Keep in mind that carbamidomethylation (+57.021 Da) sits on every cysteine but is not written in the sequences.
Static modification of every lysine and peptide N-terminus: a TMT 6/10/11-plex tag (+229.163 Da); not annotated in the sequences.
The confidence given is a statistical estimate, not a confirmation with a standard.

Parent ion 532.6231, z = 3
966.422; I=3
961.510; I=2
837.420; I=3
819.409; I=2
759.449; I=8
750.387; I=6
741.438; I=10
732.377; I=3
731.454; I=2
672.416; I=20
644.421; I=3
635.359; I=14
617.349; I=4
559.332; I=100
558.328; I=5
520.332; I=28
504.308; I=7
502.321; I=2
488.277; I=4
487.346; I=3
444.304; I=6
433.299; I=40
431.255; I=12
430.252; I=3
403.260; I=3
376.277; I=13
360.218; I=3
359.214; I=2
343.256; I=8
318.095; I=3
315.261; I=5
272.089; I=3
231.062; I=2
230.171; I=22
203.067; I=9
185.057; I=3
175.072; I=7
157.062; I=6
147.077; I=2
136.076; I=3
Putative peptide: ITN(deam)ISSDDSGK, 99%
Mods: deamidation on N3 | Precursor error: +1.2 ppm | Source protein: BDNF/NT-3 growth factors receptor (Ntrk2, P15209) | Protein positions: 252-262 | Species: Mus musculus | Residues whose order the peaks leave open: none
Peak identities: internal-SS-28 = 147.077, internal-SS-18 = 157.062, internal-SS = 175.072, internal-SD-18 = 185.057, internal-SD = 203.067, intact tag = 230.171, internal-DD = 231.062, a1 = 315.261, internal-SDD = 318.095, b1 = 343.256, y1 = 376.277, y2 = 433.299, b2 = 444.304, y3-18 = 502.321, y3 = 520.332, b3 = 559.332, y4-18 = 617.349, y4 = 635.359, a4 = 644.421, b4 = 672.416, a5 = 731.454, y5-18 = 732.377, b5-18 = 741.438, y5 = 750.387, b5 = 759.449, y6-18 = 819.409, y6 = 837.420, b7 = 961.510

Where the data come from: In terms of species, the sample is from Mus musculus.